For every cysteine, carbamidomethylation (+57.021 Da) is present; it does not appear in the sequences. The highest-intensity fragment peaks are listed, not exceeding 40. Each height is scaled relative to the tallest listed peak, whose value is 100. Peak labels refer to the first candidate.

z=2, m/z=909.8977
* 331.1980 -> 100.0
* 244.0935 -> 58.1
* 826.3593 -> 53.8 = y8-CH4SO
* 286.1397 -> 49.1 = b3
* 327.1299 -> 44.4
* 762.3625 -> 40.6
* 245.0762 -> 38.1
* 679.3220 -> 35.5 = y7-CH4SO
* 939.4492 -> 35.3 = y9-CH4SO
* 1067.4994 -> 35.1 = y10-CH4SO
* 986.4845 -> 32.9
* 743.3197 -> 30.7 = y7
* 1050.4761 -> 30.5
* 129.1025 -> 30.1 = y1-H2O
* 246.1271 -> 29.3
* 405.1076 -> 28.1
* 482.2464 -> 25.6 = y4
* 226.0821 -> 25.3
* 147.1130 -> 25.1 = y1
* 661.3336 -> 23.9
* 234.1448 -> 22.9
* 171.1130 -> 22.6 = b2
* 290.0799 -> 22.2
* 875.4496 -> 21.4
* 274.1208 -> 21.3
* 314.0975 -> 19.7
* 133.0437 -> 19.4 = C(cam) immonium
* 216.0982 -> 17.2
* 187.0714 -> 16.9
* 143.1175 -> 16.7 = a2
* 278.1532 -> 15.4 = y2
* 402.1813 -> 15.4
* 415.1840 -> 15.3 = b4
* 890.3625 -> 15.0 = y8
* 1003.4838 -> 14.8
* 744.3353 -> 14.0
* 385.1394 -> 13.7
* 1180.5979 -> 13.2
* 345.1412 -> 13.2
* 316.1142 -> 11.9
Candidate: VADECIQIM[Oxidation]GGM[Oxidation]GFMK
Posterior probability: 99%
Monoisotopic mass: 1817.7820 Da
Mass error: -0.7 ppm
Intensity explained: 38%
Bonds covered: 8 of 15
From protein: Very long-chain specific acyl-CoA dehydrogenase, mitochondrial (Acadvl, P50544)
Protein positions: 430-445
Species: Mus musculus
Measured neutral mass: 1817.781 Da
Order taken from the database: V1-A2, C5-I8, G10-M12, G13-F14

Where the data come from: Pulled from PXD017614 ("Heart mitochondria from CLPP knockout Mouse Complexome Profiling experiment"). The specimen is from Mus musculus. Experimental condition: material: heart mitochondria; extract: digitonin, BN-PAGE gel slices. Enzyme: trypsin. Measured on Q Exactive. Fragment peaks have been charge-reduced to 1+ wherever their charge could be determined.